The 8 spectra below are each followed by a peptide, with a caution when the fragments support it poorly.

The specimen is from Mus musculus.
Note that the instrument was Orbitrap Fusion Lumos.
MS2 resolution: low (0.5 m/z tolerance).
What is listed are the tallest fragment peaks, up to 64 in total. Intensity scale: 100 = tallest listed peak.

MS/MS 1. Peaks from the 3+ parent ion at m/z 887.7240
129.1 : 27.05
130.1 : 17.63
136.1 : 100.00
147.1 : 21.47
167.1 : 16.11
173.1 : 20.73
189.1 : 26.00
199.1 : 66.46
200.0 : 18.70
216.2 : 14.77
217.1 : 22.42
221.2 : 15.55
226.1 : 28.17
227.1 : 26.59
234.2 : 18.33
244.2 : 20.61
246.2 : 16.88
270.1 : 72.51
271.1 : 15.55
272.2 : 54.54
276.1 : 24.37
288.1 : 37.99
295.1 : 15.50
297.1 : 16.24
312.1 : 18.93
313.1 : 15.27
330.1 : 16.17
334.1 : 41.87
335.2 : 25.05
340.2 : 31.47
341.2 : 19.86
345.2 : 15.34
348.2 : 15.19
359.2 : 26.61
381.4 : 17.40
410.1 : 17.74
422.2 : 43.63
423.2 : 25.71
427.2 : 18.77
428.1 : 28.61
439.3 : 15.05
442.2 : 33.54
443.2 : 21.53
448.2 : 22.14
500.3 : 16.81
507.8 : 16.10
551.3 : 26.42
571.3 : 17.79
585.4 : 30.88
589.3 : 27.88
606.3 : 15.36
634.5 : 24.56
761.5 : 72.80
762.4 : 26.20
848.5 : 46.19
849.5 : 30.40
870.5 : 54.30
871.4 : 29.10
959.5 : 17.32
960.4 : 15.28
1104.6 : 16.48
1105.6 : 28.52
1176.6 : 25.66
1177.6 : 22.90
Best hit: DTAATFQSVDGS(ph)PQAEQSPLESTSK - 0.90; alternatively DTAATFQS(ph)VDGSPQAEQSPLESTSK - 0.10
Peak identities (best match): 129.1 y1-H2O, 147.1 y1, 189.1 a2, 199.1 b2-H2O, 216.2 y2-H2O, 217.1 b2, 234.2 y2, 270.1 b3-H2O, 288.1 b3, 335.2 y3, 359.2 b4, 381.4 y7(2+), 422.2 y4, 442.2 b5-H2O, 551.3 y5, 589.3 b6-H2O, 761.5 y7, 762.4 y7 13C, 848.5 y8, 849.5 y8 13C, 959.5 y9-NH3, 1105.6 y10, 1176.6 y11, 1177.6 y11 13C

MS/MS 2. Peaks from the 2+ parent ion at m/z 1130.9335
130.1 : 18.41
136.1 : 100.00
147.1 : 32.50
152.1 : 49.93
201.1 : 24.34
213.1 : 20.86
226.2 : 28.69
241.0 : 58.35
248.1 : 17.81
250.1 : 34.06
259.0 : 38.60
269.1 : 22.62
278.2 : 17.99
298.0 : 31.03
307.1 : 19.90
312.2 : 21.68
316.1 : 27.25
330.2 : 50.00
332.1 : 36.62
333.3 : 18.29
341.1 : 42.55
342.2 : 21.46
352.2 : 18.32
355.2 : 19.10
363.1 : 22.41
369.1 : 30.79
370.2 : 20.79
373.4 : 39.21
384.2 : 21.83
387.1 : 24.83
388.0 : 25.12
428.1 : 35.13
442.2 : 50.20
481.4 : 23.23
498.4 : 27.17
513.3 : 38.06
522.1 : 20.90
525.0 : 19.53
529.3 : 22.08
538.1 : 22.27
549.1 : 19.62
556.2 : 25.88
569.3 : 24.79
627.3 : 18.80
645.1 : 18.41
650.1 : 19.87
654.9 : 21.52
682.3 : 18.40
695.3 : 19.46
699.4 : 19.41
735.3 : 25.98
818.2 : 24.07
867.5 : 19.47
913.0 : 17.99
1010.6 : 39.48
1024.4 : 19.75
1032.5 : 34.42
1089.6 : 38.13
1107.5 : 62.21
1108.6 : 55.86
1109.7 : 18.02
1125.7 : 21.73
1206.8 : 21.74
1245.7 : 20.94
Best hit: unassigned

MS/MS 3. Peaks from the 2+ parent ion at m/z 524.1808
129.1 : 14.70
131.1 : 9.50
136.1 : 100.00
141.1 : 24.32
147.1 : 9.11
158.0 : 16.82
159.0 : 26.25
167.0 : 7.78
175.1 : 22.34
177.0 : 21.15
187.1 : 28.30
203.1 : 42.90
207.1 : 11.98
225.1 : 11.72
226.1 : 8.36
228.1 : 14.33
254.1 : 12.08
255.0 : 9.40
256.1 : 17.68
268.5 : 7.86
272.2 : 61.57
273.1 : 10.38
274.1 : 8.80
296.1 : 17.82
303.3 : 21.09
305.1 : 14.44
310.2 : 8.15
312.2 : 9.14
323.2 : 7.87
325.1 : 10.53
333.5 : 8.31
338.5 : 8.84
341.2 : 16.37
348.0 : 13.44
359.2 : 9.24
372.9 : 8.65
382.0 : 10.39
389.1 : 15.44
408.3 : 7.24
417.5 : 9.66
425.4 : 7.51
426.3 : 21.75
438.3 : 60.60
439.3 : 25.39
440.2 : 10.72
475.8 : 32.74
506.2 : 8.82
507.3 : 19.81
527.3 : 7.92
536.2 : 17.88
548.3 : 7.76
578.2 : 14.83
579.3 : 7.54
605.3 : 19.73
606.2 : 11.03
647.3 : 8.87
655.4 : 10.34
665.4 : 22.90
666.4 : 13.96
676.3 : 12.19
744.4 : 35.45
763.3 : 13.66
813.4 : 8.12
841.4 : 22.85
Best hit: ADSAS(ph)PS(ph)PR - 0.98
Peak identities: 159.0 a2, 175.1 y1, 187.1 b2, 256.1 b3-H2O, 272.2 y2, 274.1 b3, 341.2 y3-H3PO4, 438.3 y4-H3PO4, 536.2 y4, 605.3 y5-H3PO4, 676.3 y6-H3PO4, 763.3 y7-H3PO4

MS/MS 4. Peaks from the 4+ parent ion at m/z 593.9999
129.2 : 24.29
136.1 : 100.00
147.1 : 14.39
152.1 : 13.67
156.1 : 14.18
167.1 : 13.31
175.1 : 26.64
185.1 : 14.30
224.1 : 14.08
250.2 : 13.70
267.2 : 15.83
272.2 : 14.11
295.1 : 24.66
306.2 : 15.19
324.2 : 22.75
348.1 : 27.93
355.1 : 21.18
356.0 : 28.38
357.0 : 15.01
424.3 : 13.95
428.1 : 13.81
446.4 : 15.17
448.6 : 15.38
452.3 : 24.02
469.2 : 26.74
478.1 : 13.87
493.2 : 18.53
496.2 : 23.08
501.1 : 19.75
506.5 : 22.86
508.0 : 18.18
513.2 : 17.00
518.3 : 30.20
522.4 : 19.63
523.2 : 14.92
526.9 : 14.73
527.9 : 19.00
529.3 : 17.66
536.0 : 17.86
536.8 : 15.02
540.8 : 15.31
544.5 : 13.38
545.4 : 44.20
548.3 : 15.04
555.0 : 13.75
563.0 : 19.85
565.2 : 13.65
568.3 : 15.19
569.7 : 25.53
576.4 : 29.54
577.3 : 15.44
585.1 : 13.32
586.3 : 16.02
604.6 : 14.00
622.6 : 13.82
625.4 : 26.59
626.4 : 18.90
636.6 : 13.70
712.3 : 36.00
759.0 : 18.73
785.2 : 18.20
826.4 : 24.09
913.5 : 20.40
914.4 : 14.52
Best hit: S(ph)PKES(ph)PAHEVTHSNSGVYMR - 0.98
Peak identities: 136.1 immonium Y, 167.1 b2-H3PO4, 175.1 y1, 295.1 b3-H3PO4, 306.2 y2, 424.3 b4-H3PO4, 469.2 y3, 513.2 b9-H3PO4(2+), 568.3 y4, 569.7 parent-H3PO4(4+), 576.4 y10(2+), 625.4 y5, 712.3 y6, 759.0 y13(2+), 826.4 y7, 913.5 y8, 914.4 y8 13C

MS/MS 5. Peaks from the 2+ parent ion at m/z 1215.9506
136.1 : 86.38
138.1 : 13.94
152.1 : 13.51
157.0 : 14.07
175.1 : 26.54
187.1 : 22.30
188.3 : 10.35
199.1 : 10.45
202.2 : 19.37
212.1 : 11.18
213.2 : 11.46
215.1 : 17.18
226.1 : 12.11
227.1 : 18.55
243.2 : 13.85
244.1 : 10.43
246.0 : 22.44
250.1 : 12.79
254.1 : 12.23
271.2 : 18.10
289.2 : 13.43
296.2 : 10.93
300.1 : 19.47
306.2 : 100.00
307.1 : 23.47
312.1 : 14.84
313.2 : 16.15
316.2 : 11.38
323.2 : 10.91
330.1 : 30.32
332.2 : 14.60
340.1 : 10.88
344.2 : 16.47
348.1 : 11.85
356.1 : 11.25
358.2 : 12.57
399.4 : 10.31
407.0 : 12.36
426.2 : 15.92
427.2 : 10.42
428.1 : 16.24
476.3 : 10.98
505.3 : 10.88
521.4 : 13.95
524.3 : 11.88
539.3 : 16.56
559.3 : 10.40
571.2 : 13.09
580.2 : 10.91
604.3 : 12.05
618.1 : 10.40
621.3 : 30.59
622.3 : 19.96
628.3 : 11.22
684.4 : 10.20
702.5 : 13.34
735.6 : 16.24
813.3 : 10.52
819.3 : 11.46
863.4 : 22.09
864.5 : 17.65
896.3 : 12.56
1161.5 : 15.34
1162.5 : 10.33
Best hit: no confident match

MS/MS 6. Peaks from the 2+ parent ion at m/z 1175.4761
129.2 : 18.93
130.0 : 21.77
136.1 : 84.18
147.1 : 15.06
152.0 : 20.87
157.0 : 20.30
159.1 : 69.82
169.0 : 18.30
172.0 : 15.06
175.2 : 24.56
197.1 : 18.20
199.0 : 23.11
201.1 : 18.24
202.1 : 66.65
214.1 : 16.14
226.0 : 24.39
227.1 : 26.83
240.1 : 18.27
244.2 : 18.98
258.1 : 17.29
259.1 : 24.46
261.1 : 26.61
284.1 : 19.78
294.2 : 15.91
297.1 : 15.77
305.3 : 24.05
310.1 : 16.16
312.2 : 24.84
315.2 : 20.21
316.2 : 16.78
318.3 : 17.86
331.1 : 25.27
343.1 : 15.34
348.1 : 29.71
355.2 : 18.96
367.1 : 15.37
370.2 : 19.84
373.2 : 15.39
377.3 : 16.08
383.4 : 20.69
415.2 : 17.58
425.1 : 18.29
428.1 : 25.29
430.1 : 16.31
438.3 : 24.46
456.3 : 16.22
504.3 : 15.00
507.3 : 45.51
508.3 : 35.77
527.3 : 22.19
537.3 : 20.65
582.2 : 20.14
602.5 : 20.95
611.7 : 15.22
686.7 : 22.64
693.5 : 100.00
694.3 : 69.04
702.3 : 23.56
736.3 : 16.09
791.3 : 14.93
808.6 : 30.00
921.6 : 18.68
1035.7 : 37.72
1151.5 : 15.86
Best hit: unassigned

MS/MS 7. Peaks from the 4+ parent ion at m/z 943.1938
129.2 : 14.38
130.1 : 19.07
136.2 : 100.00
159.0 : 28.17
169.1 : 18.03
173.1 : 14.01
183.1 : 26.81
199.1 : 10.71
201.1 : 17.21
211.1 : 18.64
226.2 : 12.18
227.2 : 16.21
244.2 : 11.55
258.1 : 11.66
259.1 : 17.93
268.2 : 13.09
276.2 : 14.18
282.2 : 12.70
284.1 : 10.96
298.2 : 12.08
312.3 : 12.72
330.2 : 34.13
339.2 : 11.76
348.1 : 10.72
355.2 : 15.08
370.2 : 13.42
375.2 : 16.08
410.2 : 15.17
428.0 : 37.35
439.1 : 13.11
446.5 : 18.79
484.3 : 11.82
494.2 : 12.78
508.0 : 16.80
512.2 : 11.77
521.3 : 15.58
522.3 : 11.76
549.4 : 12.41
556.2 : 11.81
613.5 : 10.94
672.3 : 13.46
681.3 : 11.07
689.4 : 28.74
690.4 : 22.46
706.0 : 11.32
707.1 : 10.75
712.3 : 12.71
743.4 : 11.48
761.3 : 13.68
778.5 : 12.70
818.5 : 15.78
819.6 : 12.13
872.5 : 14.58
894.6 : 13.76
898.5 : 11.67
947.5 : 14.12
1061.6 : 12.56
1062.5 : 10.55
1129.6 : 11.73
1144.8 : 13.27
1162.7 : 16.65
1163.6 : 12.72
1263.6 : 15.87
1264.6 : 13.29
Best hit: no peptide assigned

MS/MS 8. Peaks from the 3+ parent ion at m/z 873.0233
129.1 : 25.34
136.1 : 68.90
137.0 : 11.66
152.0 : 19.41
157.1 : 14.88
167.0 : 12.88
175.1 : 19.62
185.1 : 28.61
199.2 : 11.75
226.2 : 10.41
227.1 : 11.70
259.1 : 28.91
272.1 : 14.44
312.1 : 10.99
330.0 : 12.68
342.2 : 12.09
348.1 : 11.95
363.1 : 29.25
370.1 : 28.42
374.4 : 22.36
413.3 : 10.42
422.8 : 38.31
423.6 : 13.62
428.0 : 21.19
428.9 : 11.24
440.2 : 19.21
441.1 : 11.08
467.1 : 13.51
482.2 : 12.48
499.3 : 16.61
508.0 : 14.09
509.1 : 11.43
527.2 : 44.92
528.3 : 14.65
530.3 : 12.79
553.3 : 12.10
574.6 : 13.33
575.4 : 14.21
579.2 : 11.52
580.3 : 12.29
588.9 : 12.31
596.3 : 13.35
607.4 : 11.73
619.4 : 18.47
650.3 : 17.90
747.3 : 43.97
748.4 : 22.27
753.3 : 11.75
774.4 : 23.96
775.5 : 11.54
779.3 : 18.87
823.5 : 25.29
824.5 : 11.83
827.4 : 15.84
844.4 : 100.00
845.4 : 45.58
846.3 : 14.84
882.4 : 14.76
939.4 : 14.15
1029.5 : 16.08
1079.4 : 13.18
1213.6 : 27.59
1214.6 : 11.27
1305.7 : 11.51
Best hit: (ac)-MEHSPEEGAS(ph)PEPSGQPPATDSTR with an M+1 precursor - 0.98
Peak identities: 157.1 y1-H2O, 175.1 y1, 259.1 y2-NH3, 363.1 y3, 374.4 y7(2+), 422.8 y8(2+), 440.2 b3, 527.2 b4, 528.3 b4 13C, 579.2 y5, 588.9 b11-H3PO4(2+), 596.3 a5, 607.4 y12(2+), 650.3 y6, 747.3 y7, 748.4 y7 13C, 753.3 b6, 844.4 y8, 845.4 y8 13C, 882.4 b7, 939.4 b8, 1029.5 y10, 1079.4 b10-H3PO4, 1213.6 y12, 1214.6 y12 13C